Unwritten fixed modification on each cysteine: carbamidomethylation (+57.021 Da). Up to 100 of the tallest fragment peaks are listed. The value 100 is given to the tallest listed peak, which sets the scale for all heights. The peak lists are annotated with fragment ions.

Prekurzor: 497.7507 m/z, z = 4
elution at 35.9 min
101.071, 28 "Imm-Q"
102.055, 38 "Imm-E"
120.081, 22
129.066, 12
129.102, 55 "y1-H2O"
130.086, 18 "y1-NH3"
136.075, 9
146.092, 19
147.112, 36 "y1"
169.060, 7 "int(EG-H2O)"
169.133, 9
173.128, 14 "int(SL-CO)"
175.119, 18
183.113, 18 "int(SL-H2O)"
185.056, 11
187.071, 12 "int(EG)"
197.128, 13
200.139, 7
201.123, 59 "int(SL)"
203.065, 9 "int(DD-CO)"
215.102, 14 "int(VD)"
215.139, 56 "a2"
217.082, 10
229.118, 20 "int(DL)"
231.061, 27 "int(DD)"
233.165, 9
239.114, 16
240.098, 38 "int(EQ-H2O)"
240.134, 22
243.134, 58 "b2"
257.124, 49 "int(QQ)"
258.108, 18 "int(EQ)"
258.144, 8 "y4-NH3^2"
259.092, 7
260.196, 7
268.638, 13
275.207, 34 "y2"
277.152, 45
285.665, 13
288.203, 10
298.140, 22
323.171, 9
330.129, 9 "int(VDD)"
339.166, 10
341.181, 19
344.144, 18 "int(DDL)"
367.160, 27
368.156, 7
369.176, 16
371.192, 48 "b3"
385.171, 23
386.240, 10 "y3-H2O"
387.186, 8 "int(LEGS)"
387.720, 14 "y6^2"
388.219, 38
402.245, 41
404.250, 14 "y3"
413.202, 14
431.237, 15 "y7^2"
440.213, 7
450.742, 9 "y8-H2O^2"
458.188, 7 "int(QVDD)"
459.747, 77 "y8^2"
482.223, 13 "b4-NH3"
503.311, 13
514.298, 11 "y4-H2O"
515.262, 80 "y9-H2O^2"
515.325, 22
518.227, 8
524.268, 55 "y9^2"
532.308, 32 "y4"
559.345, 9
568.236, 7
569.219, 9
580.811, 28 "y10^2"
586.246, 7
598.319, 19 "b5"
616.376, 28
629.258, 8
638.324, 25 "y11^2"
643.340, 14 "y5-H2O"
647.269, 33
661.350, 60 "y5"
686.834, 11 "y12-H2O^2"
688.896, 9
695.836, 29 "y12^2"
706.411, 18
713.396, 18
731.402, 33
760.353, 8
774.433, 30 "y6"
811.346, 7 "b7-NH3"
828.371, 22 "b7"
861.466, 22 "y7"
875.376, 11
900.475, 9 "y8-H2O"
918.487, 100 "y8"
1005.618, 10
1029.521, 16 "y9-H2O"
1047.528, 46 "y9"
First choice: LEQQVDDLEGSLEQEKK (prob. 0.99)
Mods: none; Chemical formula: C83H138N22O34; Calculated monoisotopic mass: 1986.9746 Da; Error: -0.4 ppm; Share of listed intensity explained: 66%; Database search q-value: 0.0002; Neutral mass: 1986.974 Da; Residues whose order the peaks leave open: L1-E2, Q4-V5

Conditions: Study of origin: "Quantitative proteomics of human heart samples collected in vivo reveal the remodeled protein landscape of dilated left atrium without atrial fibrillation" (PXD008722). Organism(s): Homo sapiens. Proteins were digested with trypsin. Mass spectrometer Q Exactive, fragmentation HCD.